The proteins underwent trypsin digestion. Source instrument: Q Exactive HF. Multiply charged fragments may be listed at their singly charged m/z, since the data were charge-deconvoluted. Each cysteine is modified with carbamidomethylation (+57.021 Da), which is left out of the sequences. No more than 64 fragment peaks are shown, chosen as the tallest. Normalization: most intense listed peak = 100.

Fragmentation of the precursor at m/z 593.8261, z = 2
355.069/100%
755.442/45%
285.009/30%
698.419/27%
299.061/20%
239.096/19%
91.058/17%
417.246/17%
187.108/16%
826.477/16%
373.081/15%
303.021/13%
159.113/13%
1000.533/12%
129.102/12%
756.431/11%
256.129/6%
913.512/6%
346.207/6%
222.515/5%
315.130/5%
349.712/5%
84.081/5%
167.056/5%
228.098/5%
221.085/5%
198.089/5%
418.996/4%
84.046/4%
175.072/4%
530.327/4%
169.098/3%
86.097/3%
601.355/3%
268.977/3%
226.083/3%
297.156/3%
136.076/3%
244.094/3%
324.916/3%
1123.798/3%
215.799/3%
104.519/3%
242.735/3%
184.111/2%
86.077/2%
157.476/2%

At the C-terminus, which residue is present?
K, lysine.

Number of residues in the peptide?
Residue count: 14.

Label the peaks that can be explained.
84.08 -> immonium K-NH3, 86.10 -> immonium L/I, 129.10 -> y1-H2O, 159.11 -> a2, 169.10 -> b2-H2O, 187.11 -> b2, 256.13 -> b3-H2O, 297.16 -> internal-AGPA, 346.21 -> y4, 349.71 -> y8^2, 417.25 -> y5, 530.33 -> y6, 698.42 -> y8, 755.44 -> y9, 826.48 -> y10, 913.51 -> y11, 1000.53 -> y12

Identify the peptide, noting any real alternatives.
VSSSAGPAIAGAAK
Match probability: 99%

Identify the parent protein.
ATP synthase subunit g (BJF96_g679, A0AA44WR05), residues 58 to 71 (not unique: other genes encoding it, 1).

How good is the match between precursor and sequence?
From the calculated m/z, 593.8250, an error of +1.9 ppm follows.

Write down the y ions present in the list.
y4, y5, y6, y8, y9, y10, y11 and y12.

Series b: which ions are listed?
b2.